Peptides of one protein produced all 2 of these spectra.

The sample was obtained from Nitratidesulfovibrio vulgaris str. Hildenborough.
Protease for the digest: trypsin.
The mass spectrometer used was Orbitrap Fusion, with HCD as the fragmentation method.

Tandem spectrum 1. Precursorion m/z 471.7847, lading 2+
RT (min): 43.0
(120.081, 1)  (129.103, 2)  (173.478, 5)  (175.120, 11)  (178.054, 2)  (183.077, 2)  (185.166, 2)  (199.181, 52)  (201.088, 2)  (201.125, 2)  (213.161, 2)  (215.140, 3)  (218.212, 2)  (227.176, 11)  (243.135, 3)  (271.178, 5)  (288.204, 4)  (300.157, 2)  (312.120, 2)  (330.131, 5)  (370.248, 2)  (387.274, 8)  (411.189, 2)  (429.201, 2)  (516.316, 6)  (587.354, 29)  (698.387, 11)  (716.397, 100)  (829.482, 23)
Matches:
* IIEAEVLR (99%)
Ions assigned:
175.120	y(1)
183.077	internal EA-H2O
185.166	internal VL-CO
199.181	a(2)
201.088	internal EA
213.161	internal VL
215.140	internal IE-CO
227.176	b(2)
243.135	internal IE
271.178	y(2)-NH3
288.204	y(2)
300.157	internal AEV
312.120	internal EAE-H2O
330.131	internal EAE
370.248	y(3)-NH3
387.274	y(3)
429.201	internal EAEV
516.316	y(4)
587.354	y(5)
698.387	y(6)-H2O
716.397	y(6)
829.482	y(7)

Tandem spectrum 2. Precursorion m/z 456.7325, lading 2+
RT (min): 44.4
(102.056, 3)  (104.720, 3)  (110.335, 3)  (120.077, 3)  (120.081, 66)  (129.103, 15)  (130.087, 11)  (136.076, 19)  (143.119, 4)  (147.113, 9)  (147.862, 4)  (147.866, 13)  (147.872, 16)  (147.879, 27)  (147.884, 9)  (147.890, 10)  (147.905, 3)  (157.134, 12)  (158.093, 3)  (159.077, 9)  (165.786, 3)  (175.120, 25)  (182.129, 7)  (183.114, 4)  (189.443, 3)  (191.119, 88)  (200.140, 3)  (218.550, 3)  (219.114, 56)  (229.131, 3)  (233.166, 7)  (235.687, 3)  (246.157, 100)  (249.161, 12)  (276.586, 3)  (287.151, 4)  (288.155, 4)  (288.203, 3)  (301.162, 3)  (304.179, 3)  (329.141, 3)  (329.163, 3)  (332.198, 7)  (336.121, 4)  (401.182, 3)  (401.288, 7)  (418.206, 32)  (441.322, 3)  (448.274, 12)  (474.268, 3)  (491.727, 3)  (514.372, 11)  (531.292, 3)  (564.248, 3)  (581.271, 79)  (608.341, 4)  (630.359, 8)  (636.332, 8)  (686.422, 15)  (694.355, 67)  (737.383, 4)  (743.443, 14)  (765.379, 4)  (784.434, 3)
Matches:
* AFLYGDAR (99%)
Ions assigned:
120.081	immonium F
136.076	immonium Y
158.093	y(1)-NH3
175.120	y(1)
191.119	a(2)
219.114	b(2)
229.131	y(2)-NH3
246.157	y(2)
332.198	b(3)
336.121	internal YGD
401.182	y(4)-NH3
418.206	y(4)
564.248	y(5)-NH3
581.271	y(5)
694.355	y(6)

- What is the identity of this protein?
  Peptidase, M16 family, putative (DVU_2379, Q729H2).

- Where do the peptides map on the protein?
  AFLYGDAR (704-711), IIEAEVLR (921-928).

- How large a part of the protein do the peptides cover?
  They account for 16 of the protein's 1005 residues (2%).